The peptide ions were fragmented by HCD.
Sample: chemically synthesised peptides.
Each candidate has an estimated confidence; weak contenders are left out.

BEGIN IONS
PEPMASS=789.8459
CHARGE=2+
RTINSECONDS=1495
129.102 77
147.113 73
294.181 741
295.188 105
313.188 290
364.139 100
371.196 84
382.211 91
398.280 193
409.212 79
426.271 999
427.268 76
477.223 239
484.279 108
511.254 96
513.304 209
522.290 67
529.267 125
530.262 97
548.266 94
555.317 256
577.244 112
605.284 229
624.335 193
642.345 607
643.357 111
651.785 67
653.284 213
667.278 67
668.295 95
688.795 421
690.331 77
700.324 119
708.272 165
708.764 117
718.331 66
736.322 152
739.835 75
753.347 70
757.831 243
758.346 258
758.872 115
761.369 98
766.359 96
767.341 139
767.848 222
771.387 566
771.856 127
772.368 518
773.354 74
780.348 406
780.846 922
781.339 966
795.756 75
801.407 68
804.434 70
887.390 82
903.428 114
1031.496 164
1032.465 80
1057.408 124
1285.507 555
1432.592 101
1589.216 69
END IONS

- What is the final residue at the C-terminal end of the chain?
  The residue is lysine (K).

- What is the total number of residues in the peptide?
  14 residues long.

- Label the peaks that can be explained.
  147.113 (y1); 294.181 (y2); 409.212 (y3); 522.290 (y4); 766.359 (y6); 903.428 (y7); 1031.496 (y9); 653.284 (y11++); 688.795 (y12++); 1057.408 (b10); 1285.507 (b12); 1432.592 (b13); 129.102 (y1-H2O); 577.244 (b11-NH3++); 708.272 (b13-NH3++); 780.846 (precursor-H2O++); 781.339 (precursor-NH3++)

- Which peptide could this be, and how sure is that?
  #1 TTANC(cam)GAHDELDFK (99%)